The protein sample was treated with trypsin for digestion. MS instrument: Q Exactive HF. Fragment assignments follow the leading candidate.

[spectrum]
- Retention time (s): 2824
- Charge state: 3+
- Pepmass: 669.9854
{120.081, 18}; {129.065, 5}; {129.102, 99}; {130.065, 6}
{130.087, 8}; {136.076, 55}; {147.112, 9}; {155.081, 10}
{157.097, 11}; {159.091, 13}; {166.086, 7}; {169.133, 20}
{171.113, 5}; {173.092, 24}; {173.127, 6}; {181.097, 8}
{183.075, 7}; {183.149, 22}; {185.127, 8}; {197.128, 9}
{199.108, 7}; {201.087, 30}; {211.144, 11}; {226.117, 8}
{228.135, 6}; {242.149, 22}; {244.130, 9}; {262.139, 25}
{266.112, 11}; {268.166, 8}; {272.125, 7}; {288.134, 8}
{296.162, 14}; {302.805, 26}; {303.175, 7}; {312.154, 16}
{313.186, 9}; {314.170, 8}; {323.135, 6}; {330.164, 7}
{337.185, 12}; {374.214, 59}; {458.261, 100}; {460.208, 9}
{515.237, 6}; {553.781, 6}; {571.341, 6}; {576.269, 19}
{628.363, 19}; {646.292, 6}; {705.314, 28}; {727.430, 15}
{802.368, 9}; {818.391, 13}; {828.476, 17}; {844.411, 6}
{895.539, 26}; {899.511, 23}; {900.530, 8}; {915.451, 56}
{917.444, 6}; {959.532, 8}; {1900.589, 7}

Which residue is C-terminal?
A, that is, alanine.

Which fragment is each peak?
* 374.214 = y3
* 576.269 = y5
* 705.314 = y6
* 818.391 = y7
* 915.451 = y8
* 157.097 = b2
* 272.125 = b3
* 515.237 = b5
* 802.368 = b7
* 129.102 = a2
* 244.130 = a3
* 312.154 = int(LES-H2O)
* 330.164 = int(LES)
* 136.076 = imm. Y
* 159.091 = imm. W

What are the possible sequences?
GVDDKTWYQPLESDQRA
Conf.: secure

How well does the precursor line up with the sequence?
Since the calculated m/z is 669.9851, the error works out to +0.5 ppm.

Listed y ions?
y3, y5, y6, y7 and y8.